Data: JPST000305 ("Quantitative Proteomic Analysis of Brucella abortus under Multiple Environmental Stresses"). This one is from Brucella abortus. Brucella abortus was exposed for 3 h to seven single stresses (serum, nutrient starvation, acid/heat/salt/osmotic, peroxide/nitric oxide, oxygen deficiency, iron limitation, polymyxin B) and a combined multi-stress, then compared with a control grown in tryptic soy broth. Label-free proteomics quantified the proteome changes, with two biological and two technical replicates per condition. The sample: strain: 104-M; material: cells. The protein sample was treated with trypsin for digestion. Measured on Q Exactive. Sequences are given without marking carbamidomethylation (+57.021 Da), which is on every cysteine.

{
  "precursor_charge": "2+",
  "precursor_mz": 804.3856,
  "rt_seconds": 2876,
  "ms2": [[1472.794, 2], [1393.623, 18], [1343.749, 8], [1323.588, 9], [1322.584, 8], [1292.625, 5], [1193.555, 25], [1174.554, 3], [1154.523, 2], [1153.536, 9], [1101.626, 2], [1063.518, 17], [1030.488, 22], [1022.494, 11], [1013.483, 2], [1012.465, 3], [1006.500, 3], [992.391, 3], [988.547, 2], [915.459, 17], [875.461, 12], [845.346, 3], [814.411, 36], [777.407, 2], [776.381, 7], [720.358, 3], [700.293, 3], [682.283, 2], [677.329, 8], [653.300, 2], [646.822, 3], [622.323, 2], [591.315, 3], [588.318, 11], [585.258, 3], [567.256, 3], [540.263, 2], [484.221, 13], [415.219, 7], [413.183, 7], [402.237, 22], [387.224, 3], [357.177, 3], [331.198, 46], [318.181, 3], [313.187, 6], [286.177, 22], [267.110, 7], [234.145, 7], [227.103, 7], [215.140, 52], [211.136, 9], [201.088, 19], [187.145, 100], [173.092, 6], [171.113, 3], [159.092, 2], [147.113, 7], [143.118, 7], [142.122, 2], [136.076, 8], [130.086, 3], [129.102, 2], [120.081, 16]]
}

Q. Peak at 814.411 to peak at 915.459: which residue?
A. Here the gap is 101.048, a match for threonine (T) with its residue mass of 101.048.

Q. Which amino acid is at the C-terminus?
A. Lysine, written K.

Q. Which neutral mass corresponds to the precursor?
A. Neutral mass: 1606.757 Da; formula: (m/z − 1.00728) × 2.

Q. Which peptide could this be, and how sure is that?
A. TLAEYDTPEWAPSK
Reliability: 99%

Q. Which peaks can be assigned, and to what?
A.
y1-H2O	129.102
y1-NH3	130.086
imm Y	136.076
y1	147.113
imm W	159.092
AE-CO internal	173.092
a2	187.145
AE internal	201.088
b2	215.140
PE internal	227.103
y2	234.145
b3	286.177
y3-H2O	313.187
y3	331.198
a4	387.224
y4	402.237
PEW internal	413.183
b4	415.219
PEWA internal	484.221
y5	588.318
y7	814.411
y8	915.459
y9	1030.488
y10	1193.555
y11	1322.584
y11 iso1	1323.588
y12	1393.623

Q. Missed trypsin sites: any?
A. Missed cleavages: none.

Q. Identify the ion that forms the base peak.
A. Ion a2 is the peak at m/z 187.145: the first 2 residues (TL), charge 1+, minus CO.